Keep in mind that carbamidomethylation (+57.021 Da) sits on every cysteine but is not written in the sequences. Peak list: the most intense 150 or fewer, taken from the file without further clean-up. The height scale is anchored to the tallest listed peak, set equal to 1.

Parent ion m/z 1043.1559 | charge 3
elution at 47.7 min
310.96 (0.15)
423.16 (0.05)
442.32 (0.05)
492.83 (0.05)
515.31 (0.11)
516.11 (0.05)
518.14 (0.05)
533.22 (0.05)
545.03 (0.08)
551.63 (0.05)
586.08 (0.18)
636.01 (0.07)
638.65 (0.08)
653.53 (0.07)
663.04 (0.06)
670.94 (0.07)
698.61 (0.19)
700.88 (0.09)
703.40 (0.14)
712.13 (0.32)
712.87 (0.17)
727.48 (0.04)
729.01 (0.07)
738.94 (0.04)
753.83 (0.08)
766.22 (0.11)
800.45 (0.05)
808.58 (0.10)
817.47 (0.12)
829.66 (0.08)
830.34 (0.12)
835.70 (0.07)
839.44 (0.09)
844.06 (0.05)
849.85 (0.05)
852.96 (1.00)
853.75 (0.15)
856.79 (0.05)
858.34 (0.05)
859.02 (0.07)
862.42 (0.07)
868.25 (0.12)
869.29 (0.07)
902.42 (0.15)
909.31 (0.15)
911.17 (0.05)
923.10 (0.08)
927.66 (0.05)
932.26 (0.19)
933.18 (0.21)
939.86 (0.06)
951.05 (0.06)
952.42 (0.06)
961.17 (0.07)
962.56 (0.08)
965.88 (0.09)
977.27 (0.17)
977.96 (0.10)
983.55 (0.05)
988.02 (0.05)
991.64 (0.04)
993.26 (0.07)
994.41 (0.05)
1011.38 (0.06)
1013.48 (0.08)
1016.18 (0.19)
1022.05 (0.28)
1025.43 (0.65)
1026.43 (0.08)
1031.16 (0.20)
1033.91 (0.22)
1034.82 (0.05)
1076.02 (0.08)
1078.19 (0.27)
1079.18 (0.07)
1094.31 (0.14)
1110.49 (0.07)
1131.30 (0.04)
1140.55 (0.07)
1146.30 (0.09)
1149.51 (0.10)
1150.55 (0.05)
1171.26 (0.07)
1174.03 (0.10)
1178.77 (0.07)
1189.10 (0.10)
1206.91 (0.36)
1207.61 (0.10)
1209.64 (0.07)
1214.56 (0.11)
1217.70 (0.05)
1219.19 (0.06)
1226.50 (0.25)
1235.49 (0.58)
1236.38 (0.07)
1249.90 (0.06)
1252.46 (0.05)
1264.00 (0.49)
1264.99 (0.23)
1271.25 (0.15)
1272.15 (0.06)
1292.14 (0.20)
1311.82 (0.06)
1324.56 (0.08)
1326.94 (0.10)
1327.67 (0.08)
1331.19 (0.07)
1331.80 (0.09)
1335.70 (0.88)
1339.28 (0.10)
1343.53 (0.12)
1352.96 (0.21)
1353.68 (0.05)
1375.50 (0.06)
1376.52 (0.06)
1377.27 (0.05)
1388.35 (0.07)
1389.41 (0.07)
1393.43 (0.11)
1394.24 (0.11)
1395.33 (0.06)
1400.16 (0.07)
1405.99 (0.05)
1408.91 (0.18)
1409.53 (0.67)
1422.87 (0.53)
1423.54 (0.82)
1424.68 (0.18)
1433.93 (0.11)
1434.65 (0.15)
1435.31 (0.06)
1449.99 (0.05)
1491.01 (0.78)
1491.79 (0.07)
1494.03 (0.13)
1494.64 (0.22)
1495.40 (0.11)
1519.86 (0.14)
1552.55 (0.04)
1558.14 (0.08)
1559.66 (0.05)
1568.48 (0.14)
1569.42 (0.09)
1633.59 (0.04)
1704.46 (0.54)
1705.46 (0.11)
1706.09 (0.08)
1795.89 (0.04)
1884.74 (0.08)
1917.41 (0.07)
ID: M[Oxidation]YFSIGGHPGFNVPLTEGETFEDYYIK - near certain, 99%
Mods: oxidation on M1; Chemical formula: C146H203N31O44S; Mass error: +4.4 ppm; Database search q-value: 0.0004; From protein: Galactose mutarotase-like enzyme (C8U37_10823, A0A2T5IKV4); Location: 136-162; Species: Trichococcus patagoniensis; Neutral mass: 3126.446 Da; Order not shown by the fragments: M1-Y2, P9-N12, P14-L15, E22-D23, I26-K27
Fragment matches: 310.96 -> b2 | 423.16 -> y3 | 545.03 -> b4 | 586.08 -> y4 | 703.40 -> b13-18^2 | 712.13 -> b13^2 | 808.58 -> b15-18^2 | 817.47 -> b15^2 | 830.34 -> y6 | 852.96 -> y14^2 | 868.25 -> b16^2 | 902.42 -> y15^2 | 909.31 -> b8 | 932.26 -> b17^2 | 977.27 -> y7 | 1025.43 -> b19^2 | 1076.02 -> b20^2 | 1078.19 -> y8 | 1079.18 -> y8 13C | 1149.51 -> b21^2 | 1178.77 -> y20^2 | 1206.91 -> y21^2 | 1207.61 -> y9 | 1226.50 -> y22-18^2 | 1235.49 -> y22^2 | 1292.14 -> y23^2 | 1324.56 -> b12 | 1335.70 -> y24^2 | 1352.96 -> b24^2 | 1375.50 -> y11-18 | 1393.43 -> y11 | 1394.24 -> y11 13C | 1409.53 -> y25^2 | 1423.54 -> b13 | 1424.68 -> b13 13C | 1434.65 -> b25^2 | 1491.01 -> b26^2 or y26^2 | 1494.64 -> y12 | 1633.59 -> b15 | 1704.46 -> y14 | 1705.46 -> y14 13C

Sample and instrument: Sample species: Trichococcus patagoniensis. Recorded for this sample: strain: DSM 18806T; material: cells; treatment: growth at 30 °C; extract: French press lysate, in-gel tryptic digest; fraction: gel slice c. The peptides result from digestion with trypsin. Mass spectrometer LTQ Orbitrap, fragmentation CID. Expect fragment mass errors of up to 0.5 m/z.